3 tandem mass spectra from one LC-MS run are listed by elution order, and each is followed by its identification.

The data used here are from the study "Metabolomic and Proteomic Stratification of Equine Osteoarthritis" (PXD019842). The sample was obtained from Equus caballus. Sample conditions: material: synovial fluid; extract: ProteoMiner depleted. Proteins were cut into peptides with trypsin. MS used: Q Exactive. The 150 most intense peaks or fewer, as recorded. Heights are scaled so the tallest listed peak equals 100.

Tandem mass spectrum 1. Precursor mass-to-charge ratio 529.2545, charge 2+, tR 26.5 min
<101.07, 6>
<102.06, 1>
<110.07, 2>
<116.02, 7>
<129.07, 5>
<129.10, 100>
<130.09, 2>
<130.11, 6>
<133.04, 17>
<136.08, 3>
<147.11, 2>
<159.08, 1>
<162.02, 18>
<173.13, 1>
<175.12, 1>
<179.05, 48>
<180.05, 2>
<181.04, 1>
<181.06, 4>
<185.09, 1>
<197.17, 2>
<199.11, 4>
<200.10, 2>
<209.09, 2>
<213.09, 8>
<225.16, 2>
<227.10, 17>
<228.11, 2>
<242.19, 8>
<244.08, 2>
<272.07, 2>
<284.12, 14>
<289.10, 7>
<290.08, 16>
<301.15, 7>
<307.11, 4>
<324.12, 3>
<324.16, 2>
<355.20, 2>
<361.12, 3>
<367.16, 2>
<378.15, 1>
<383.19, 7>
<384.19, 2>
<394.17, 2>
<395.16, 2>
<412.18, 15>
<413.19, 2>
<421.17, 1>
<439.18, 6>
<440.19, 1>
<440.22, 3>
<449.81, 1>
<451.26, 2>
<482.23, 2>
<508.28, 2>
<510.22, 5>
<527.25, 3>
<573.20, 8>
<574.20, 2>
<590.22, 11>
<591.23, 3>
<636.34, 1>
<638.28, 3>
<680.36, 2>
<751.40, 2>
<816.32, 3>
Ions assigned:
179.05 y1+ +C(cam)
307.11 y2+ +Q
378.15 y3+ +A
590.22 y5+ +PD
816.32 y7+ +PE
242.19 b2+ +LK
680.36 b6+
751.40 b7+ +A
289.10 y2-H2O+
290.08 y2-NH3+
361.12 y3-NH3+
573.20 y5-NH3+
225.16 b2-NH3+
451.26 b4-NH3+
284.12 PDA internal
324.16 PEP internal
355.20 KPE internal
412.18 PDAQ internal
439.18 PEPD internal
510.22 PEPDA internal
638.28 PEPDAQ internal
101.07 Imm-Q
102.06 Imm-E
133.04 Imm-C(cam)
180.05 y1+ isotope
413.19 PDAQ internal isotope
440.19 PEPD internal isotope
574.20 y5-NH3+ isotope
591.23 y5+ isotope
Putative peptide: LKPEPDAQC(cam)
P(correct): 0.98
Modifications: carbamidomethylation on C9 | Mass error: +3.3 ppm

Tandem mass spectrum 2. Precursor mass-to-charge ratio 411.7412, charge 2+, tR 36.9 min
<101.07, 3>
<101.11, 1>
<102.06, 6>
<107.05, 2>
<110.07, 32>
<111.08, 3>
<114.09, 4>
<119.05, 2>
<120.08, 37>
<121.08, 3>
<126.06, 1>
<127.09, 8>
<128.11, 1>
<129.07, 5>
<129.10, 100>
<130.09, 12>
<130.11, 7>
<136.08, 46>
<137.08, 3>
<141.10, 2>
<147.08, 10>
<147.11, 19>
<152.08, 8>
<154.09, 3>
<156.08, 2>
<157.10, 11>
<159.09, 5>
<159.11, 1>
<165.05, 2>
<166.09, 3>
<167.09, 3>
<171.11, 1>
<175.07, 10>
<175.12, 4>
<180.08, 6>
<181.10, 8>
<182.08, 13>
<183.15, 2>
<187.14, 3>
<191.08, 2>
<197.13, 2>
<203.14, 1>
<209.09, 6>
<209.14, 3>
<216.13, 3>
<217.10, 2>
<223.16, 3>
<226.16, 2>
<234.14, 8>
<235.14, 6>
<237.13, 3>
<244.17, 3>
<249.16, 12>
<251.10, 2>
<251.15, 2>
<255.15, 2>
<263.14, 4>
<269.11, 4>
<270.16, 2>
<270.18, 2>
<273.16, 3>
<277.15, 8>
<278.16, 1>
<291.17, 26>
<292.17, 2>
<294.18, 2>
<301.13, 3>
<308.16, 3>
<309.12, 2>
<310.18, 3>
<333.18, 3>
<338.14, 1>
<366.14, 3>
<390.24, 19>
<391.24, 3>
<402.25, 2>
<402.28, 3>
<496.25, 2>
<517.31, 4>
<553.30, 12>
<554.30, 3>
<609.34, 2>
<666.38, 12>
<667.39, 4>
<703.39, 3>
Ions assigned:
147.11 y1+ +K
234.14 y2+ +S
291.17 y3+ +G
390.24 y4+ +V
553.30 y5+ +Y
277.15 y5++
666.38 y6+ +L
157.10 b2+ +GV
270.18 b3+ +L
130.09 y1-NH3+
216.13 y2-H2O+
273.16 y3-H2O+
129.10 a2+
235.14 YV-CO internal
263.14 YV internal
101.11 Imm-K
136.08 Imm-Y
130.11 a2+ isotope
137.08 Imm-Y isotope
292.17 y3+ isotope
391.24 y4+ isotope
554.30 y5+ isotope
667.39 y6+ isotope
Putative peptide: GVLYVGSK
P(correct): 0.99
Modifications: none | Mass error: +3.8 ppm | From protein: Gamma-synuclein (SNCA, A0A3Q2HXE8) | Location: 36-43

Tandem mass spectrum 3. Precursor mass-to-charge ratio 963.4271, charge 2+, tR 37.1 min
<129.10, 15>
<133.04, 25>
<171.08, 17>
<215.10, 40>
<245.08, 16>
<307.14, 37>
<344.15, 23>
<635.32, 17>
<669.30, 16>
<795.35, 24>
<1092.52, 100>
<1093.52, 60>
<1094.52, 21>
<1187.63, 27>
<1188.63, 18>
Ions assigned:
307.14 y2+ +C(cam)K
635.32 y6+
795.35 y7+ +C(cam)
1092.52 y10+ +PSI
215.10 b2+ +VD
344.15 b3+ +E
129.10 y1-H2O+
245.08 DE internal
133.04 Imm-C(cam)
1093.52 y10+ isotope
1094.52 y10+ 2nd isotope
Putative peptide: VDEC(cam)TTQPSIC(cam)GTAVC(cam)K
P(correct): 0.90
Modifications: carbamidomethylation on C4, carbamidomethylation on C11 and carbamidomethylation on C16 | Mass error: +3.5 ppm | From protein: Vitamin K-dependent protein S (PROS1, A0A3Q2HAN3) | Location: 439-455